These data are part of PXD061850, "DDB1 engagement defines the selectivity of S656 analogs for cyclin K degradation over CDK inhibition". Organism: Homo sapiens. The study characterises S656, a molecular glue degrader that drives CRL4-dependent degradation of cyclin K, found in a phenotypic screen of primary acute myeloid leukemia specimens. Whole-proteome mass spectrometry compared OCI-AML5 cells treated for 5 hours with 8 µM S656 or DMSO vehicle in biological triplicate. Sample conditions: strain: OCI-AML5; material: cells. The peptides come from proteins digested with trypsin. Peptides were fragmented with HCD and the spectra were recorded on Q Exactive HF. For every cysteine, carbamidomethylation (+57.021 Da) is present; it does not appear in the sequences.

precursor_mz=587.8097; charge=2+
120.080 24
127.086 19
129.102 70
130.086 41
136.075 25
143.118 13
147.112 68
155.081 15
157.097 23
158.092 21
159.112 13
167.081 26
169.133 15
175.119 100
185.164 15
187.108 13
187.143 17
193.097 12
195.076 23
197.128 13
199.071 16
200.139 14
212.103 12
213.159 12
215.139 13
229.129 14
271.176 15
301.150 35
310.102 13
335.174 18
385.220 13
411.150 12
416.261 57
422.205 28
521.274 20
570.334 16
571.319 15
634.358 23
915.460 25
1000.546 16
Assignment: [Delta:H(2)C(2)]-QGDTILVSGMK - 0.75
Measured neutral mass: 1173.605 Da
Assignments:
m/z 129.102: y1-H2O
m/z 147.112: y1
m/z 130.086: y1-NH3
m/z 422.205: y4
m/z 634.358: y6
m/z 195.076: b2-NH3
m/z 521.274: y5
m/z 127.086: a1
m/z 335.174: y3
m/z 155.081: b1
m/z 310.102: b3-NH3
m/z 212.103: b2
m/z 411.150: b4-NH3